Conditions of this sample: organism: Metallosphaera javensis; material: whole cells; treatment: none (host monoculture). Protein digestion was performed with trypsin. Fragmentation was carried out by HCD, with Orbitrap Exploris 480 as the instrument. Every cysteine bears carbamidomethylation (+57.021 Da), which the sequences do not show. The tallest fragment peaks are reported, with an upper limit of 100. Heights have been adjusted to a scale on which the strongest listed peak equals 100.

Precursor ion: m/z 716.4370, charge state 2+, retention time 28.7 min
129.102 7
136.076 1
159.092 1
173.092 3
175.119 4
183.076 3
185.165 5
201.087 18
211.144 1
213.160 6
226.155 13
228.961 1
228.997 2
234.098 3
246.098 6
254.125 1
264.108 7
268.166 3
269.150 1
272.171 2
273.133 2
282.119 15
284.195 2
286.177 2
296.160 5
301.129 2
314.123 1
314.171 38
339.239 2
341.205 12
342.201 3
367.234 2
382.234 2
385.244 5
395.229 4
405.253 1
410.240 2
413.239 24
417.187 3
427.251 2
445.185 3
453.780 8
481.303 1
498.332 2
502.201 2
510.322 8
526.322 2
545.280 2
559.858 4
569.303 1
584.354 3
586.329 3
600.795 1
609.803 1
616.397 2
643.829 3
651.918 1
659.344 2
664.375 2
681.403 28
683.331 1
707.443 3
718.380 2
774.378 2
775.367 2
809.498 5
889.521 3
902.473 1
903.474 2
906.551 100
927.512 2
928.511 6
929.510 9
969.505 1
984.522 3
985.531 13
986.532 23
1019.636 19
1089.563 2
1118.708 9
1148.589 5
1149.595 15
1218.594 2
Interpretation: EAIVLPKPPSKPR - 99%
Modified residues: none
Error: -1.0 ppm
Annotated peaks: y8 = 906.551, b3 = 314.171, y6 = 681.403, b4 = 413.239, y9 = 1019.636, b2 = 201.087, internal PK = 226.155, y6 2+ = 341.205, y10 = 1118.708, y9 2+ = 510.322, y8 2+ = 453.780, internal IV = 213.160, a4 = 385.244, internal IV-CO = 185.165, b3-H2O = 296.160, y7 = 809.498, y1 = 175.119, b4-H2O = 395.229, y10 2+ = 559.858, y8-NH3 = 889.521, a2 = 173.092, y5 = 584.354, b2-H2O = 183.076, b7-H2O 2+ = 367.234, b5 = 526.322, y11 2+ = 616.397, y6-NH3 = 664.375, y2 = 272.171, a5 = 498.332, internal LPK = 339.239, internal AIV = 284.195, internal KPPS = 410.240, a3 = 286.177, y12 2+ = 651.918, y7 2+ = 405.253, internal LP = 211.144
Probably co-isolated: GSHYGPIMPVSQR (2+, m/z 714.86): b3 = 282.119, b4 = 445.185, b5 = 502.201, y5 = 586.329, y8 = 927.512, y9 = 984.522